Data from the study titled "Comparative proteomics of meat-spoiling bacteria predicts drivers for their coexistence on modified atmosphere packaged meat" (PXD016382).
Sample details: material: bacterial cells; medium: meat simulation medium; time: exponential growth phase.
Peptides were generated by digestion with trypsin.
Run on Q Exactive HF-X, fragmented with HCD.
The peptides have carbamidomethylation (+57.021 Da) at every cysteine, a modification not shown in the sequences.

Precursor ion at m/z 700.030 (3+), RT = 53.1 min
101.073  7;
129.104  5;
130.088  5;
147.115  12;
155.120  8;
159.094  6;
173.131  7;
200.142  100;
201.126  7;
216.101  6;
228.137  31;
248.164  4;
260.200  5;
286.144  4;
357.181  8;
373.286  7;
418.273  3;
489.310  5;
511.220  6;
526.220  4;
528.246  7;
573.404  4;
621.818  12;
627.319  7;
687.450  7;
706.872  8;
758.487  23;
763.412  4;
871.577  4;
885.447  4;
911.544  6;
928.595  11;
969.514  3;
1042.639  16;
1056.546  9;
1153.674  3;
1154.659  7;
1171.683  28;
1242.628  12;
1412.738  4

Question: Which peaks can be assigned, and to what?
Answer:
147.115,y1+
248.164,y2+
418.273,y4+
489.310,y5+
969.514,y9+
1056.546,y10+
1242.628,y11+
621.818,y11++
1412.738,y13+
706.872,y13++
763.412,y14++
885.447,y16++
201.126,b2+
129.104,y1-H2O+
130.088,y1-NH3+
173.131,a2+
286.144,DLG internal
101.073,immonium Q
159.094,immonium W

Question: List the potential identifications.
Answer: {"ISQEDLGIWSDDHIAGLTK": "99%"}

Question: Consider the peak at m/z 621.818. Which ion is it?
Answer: Ion y11++ is the peak at m/z 621.818: the last 11 residues (WSDDHIAGLTK), charge 2+.

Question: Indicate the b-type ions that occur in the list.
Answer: b2.

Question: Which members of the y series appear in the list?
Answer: y1, y2, y4, y5, y9, y10, y11, y13, y14 and y16.